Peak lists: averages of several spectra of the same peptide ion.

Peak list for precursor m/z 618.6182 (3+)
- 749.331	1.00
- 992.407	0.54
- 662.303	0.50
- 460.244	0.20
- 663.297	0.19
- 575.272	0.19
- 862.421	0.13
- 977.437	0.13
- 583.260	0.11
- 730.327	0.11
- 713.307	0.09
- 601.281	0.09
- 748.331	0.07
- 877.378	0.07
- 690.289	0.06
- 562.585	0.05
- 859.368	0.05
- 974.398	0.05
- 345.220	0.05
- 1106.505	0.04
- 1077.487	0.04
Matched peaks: 345.220 [y3] | 460.244 [y4] | 575.272 [y5] | 662.303 [y6] | 749.331 [y7] | 862.421 [y8] | 977.437 [y9] | 1106.505 [y10] | 601.281 [b5] | 748.331 [b6] | 877.378 [b7] | 992.407 [b8] | 583.260 [b5-H2O] | 730.327 [b6-H2O] | 859.368 [b7-H2O] | 974.398 [b8-H2O] | 663.297 [y6 iso1]
Top hit: EKVDEFEDLSSDDIGR [firm, 99%]
Mods: none
Molecular formula: C77H120N20O33
Calculated monoisotopic mass: 1852.8327 Da
Cleavages seen: 9 of 15

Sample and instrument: Source organism: Zea mays. Fragment ions were generated by CID.